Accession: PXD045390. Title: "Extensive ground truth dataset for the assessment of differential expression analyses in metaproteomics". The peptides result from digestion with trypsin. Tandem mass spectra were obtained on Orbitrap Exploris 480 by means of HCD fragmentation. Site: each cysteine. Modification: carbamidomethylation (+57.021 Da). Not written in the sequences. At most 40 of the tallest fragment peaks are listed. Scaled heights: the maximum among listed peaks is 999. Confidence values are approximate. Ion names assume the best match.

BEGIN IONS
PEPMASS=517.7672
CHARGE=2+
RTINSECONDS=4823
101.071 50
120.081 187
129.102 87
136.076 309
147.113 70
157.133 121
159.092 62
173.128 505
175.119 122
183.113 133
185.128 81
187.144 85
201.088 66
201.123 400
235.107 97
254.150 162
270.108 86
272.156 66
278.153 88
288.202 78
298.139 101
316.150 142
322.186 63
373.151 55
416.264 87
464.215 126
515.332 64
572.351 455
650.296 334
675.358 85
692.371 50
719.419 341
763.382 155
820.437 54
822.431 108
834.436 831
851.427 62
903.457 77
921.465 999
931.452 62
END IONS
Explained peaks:
y1	147.11
y2	278.15
y4	464.22
y5	650.30
y6	763.38
b2	201.12
b3	272.16
y1-18	129.10
b2-18	183.11
b3-18	254.15
a2	173.13
internal AI-28	157.13
internal AI	185.13
internal WGE	373.15
imm W	159.09
First choice: ISAIWGEMK
Match confidence: very likely
Runners-up: none in contention
Modified residues: none | Mass error: -6.6 ppm | Bond coverage: 6 of 8 | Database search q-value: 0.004 | Precursor neutral mass: 1033.520 Da
Apparently also in the isolation window: LSDFGVQLR (2+, m/z 517.78): y1 175.12, y2 288.20, b3 316.15, y3 416.26, y4 515.33, y5 572.35, y6 719.42